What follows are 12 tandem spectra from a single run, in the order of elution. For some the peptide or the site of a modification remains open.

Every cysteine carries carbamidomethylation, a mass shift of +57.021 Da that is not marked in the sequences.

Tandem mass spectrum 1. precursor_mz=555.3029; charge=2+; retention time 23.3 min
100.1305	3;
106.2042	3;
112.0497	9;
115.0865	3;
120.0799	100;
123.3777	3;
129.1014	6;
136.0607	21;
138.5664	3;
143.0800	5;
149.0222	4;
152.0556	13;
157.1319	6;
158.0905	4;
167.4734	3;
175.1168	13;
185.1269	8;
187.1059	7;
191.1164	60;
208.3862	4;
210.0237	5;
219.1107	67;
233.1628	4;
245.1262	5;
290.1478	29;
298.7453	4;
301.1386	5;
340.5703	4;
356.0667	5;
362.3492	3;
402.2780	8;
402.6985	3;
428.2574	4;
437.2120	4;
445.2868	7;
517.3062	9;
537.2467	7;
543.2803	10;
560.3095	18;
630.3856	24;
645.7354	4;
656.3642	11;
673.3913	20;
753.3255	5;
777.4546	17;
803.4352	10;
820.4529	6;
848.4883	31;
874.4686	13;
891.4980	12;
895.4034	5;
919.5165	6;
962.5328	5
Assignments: nothing assigned
Rank 1: unknown

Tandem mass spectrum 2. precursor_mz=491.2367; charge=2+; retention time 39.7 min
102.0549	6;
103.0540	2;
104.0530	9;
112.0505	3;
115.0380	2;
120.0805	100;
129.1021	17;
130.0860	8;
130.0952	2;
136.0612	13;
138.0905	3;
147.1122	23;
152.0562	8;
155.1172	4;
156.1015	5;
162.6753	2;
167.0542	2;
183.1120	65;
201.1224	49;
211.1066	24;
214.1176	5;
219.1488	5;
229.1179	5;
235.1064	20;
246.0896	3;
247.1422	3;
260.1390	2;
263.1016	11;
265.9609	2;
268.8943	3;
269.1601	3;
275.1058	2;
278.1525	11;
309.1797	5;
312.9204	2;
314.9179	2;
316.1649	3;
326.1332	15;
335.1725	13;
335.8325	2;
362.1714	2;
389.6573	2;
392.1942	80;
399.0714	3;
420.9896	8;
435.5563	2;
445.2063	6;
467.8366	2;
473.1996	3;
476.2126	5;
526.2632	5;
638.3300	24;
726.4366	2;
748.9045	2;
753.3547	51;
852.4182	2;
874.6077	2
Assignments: {"y1 +K": 147.1122, "y2 +M": 278.1525, "y3 +G": 335.1725, "y4 +G": 392.1942, "y6 +FV": 638.3300, "y7 +D": 753.3547, "y8 +V": 852.4182, "b2 +EV": 229.1179, "y1-H2O": 129.1021, "y1-NH3": 130.0860, "y2-H2O": 260.1390, "b2-H2O": 211.1066, "b3-H2O": 326.1332, "b4-H2O": 473.1996, "a1": 102.0549, "a2": 201.1224, "int(VGG)": 214.1176, "int(FV-CO)": 219.1488, "int(DF-CO)": 235.1064, "int(GGM)": 246.0896, "int(FV)": 247.1422, "int(DF)": 263.1016, "int(VDF)": 362.1714, "imm. M": 104.0530, "imm. F": 120.0805}
Rank 1: EVDFVGGMK, probability 0.99

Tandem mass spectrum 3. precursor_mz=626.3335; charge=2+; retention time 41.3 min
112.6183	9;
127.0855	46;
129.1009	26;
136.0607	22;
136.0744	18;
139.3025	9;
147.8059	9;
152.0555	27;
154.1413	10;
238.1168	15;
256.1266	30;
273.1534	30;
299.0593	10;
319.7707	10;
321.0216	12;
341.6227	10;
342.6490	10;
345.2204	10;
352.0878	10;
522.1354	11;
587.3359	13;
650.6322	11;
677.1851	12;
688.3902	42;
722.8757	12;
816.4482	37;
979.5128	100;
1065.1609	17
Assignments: nothing assigned
Rank 1: no confident match

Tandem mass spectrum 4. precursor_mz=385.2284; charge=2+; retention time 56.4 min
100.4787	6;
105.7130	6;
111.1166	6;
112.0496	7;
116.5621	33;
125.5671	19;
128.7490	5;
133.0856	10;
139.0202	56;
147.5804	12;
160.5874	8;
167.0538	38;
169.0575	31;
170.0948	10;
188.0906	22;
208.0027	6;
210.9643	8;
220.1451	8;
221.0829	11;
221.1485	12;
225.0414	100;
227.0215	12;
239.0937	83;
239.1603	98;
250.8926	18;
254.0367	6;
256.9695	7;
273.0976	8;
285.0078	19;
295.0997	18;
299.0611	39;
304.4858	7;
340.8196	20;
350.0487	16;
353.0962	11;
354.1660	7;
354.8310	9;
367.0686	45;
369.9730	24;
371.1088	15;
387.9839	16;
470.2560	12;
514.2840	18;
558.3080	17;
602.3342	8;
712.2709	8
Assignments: nothing assigned
Rank 1: no peptide assigned

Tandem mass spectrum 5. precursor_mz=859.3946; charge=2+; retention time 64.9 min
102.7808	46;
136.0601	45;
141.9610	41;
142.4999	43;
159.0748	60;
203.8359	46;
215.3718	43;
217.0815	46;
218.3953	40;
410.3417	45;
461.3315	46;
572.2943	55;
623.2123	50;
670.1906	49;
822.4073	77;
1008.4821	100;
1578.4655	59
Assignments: {"y8": 822.4073, "y9 +W": 1008.4821, "b2 +SA": 159.0748}
Rank 1: SAESSTFWGTTSSELK, probability 0.60

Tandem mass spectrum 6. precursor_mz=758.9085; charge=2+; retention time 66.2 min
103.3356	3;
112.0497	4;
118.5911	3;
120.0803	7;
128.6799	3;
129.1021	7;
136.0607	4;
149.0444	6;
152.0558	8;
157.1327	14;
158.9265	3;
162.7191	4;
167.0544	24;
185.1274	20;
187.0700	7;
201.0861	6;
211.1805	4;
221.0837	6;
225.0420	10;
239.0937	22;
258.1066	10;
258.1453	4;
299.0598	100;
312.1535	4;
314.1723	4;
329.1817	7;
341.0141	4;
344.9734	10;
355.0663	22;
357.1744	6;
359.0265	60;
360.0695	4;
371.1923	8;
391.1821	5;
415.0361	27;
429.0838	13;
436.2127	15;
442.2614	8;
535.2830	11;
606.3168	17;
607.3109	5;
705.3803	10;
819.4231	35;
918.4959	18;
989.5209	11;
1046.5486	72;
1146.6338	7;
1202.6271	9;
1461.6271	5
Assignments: nothing assigned
Rank 1: unassigned

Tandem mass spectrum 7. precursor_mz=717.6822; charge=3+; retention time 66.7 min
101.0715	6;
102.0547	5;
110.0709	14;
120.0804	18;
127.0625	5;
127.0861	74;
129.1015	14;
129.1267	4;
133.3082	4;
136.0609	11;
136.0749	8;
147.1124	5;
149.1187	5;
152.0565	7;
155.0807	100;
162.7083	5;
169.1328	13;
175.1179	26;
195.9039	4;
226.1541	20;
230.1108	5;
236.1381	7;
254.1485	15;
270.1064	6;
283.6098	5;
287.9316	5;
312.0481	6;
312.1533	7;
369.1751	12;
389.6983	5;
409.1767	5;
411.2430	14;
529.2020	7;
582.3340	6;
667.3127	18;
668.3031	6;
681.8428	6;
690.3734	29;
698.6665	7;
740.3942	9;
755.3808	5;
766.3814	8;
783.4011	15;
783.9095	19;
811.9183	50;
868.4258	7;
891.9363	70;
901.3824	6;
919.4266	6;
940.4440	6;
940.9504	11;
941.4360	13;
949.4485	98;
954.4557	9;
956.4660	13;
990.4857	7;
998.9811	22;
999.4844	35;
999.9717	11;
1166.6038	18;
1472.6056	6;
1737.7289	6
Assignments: {"y1 +R": 175.1179, "y3 +HV": 411.2430, "y6 +SLE": 740.3942, "y8 +SE": 956.4660, "y10 +PI": 1166.6038, "y12++ +GR": 690.3734, "y13++ +W": 783.4011, "y14++ +G": 811.9183, "y15++ +C": 891.9363, "y16++ +D": 949.4485, "y17++ +V": 998.9811, "b2 +GP": 155.0807, "b3 +V": 254.1485, "b4 +D": 369.1751, "b5 +C": 529.2020, "y16-H2O++": 940.4440, "b3-H2O": 236.1381, "a2": 127.0861, "a3": 226.1541, "int(PVD)": 312.1533, "imm. E": 102.0547, "imm. H": 110.0709, "y13++ isotope": 783.9095, "y16-H2O++ isotope": 940.9504, "y17++ isotope": 999.4844}
Rank 1: GPVDCGWGRPISESLEHVR, probability 0.99

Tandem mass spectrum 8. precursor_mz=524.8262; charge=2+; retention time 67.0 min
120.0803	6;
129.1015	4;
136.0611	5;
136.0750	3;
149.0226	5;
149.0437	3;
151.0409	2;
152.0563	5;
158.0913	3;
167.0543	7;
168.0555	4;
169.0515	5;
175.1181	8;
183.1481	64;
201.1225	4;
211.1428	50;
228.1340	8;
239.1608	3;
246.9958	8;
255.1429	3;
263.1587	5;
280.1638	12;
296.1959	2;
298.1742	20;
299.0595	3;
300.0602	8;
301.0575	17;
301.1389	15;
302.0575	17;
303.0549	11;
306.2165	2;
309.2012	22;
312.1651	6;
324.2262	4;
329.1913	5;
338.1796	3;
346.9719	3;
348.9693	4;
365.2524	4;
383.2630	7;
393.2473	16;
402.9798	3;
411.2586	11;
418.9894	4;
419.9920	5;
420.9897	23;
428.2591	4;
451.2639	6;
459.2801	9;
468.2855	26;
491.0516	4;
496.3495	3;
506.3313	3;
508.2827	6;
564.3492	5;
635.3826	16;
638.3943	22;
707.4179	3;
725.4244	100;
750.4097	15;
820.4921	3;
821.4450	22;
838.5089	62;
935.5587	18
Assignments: {"y1 +R": 175.1181, "y8": 935.5587, "b2 +LS": 201.1225, "b3 +P": 298.1742, "b4 +L": 411.2586, "b5 +G": 468.2855, "y1-NH3": 158.0913, "y8-H2O++": 459.2801, "b3-H2O": 280.1638, "b4-H2O": 393.2473, "a4": 383.2630}
Rank 1: LSPLGHRLR, probability 0.60 / PSLLVPIGPR, probability 0.05
Further peaks fit a co-eluting peptide: GGIADALLYR, 2+, precursor 524.79. Ions: b3 228.1340, y2 338.1796, y3 451.2639, y4 564.3492, y5 635.3826, y6 750.4097, y7 821.4450

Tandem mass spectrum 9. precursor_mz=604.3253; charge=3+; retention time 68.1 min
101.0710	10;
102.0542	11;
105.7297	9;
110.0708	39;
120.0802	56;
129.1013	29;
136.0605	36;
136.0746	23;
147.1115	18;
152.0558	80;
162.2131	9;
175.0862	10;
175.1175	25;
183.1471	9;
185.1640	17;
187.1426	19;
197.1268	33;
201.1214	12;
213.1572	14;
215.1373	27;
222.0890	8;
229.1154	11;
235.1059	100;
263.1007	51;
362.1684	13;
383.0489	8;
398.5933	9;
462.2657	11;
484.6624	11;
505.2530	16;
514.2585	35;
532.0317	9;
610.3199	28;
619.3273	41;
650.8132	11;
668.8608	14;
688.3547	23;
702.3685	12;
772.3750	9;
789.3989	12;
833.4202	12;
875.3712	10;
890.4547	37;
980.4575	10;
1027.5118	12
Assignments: {"y1 +R": 175.1175, "y4 +TSV": 462.2657, "y6 +PE": 688.3547, "y7 +T": 789.3989, "y8 +T": 890.4547, "y9 +H": 1027.5118, "y9++": 514.2585, "y11++ +PL": 619.3273, "y12++ +V": 668.8608, "b2 +DF": 263.1007, "b3 +V": 362.1684, "y7-NH3": 772.3750, "y9-H2O++": 505.2530, "y11-H2O++": 610.3199, "a2": 235.1059, "int(VI-CO)": 185.1640, "int(VP)": 197.1268, "int(VI)": 213.1572, "imm. E": 102.0542, "imm. H": 110.0708, "imm. F": 120.0802}
Rank 1: DFVIVPLHTTPETSVR, probability 0.99

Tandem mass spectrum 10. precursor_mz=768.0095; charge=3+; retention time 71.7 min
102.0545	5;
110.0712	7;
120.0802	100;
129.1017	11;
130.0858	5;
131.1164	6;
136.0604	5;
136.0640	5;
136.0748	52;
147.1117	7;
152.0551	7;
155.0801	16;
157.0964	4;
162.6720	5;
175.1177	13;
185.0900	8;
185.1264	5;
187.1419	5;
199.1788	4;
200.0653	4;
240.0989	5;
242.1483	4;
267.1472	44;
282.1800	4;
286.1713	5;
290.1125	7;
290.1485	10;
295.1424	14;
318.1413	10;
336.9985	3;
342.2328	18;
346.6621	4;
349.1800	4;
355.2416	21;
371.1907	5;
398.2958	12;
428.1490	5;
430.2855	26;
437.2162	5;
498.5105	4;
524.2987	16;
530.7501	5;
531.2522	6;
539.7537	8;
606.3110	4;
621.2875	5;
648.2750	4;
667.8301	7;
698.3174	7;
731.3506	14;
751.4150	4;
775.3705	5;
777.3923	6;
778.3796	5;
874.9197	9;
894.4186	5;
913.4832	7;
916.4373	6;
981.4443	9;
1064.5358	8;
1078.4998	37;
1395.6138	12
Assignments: nothing assigned
Rank 1: none found

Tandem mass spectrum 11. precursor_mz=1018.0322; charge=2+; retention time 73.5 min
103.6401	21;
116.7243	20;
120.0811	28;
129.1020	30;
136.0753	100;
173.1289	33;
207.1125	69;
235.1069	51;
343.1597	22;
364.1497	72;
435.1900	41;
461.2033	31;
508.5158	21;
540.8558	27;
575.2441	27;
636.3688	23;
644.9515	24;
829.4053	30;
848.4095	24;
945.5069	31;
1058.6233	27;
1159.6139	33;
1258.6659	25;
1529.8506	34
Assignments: nothing assigned
Rank 1: no peptide assigned

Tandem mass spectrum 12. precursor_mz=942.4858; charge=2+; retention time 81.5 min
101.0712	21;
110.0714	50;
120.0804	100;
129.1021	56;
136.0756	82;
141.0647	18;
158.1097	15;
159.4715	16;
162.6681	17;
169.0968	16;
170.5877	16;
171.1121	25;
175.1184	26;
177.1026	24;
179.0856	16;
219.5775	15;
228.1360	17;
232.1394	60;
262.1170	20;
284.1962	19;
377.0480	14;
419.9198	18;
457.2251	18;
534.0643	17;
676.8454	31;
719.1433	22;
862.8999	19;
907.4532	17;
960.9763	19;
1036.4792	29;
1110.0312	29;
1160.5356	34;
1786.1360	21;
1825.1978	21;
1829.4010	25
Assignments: nothing assigned
Rank 1: no confident match

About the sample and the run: The biological source of the sample is Bos taurus. The protease here was trypsin. These spectra were measured on maXis.